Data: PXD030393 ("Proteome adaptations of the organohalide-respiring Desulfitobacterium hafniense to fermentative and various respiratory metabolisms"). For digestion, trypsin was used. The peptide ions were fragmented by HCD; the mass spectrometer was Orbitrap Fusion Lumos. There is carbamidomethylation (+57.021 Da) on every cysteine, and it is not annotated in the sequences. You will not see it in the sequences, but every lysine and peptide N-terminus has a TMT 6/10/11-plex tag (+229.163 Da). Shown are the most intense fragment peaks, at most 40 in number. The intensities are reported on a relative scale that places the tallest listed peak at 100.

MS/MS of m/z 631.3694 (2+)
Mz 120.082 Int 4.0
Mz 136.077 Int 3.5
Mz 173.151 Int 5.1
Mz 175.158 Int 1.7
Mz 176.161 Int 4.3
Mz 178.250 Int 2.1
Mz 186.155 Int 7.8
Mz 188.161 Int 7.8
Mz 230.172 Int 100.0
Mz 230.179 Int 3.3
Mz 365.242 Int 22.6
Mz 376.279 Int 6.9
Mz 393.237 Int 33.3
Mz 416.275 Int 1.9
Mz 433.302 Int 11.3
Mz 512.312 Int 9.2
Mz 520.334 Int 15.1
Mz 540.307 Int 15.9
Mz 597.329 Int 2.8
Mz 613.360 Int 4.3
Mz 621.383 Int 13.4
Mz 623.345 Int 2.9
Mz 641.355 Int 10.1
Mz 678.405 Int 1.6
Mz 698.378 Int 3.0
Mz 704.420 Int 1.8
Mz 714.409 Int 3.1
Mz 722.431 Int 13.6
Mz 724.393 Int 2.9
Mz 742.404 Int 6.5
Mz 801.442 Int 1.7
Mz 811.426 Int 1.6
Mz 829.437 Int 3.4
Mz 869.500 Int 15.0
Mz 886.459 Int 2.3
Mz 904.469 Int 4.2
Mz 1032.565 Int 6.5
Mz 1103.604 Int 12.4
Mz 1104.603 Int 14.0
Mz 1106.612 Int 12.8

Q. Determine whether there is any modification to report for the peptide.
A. No modification to report.

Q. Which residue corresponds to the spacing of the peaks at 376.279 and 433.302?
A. With a residue mass of 57.021, glycine (G) matches the gap of 57.023.

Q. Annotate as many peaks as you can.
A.
376.279 y1
433.302 y2
520.334 y3
621.383 y4
722.431 y5
869.500 y6
393.237 b1
540.307 b2
641.355 b3
742.404 b4
829.437 b5
886.459 b6
416.275 y2-NH3
704.420 y5-H2O
623.345 b3-H2O
724.393 b4-H2O
811.426 b5-H2O
365.242 a1
512.312 a2
613.360 a3
714.409 a4
801.442 a5
120.082 immonium F
136.077 immonium Y
230.172 tag ion

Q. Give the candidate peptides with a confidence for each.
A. YFTTSGK
Certainty: 99%

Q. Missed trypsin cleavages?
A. No missed sites.

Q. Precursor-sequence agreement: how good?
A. The m/z calculates to 631.3633, so the error is +9.7 ppm.

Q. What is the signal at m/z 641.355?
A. Peak m/z 641.355 -> b3: the first 3 residues (YFT), charge 1+.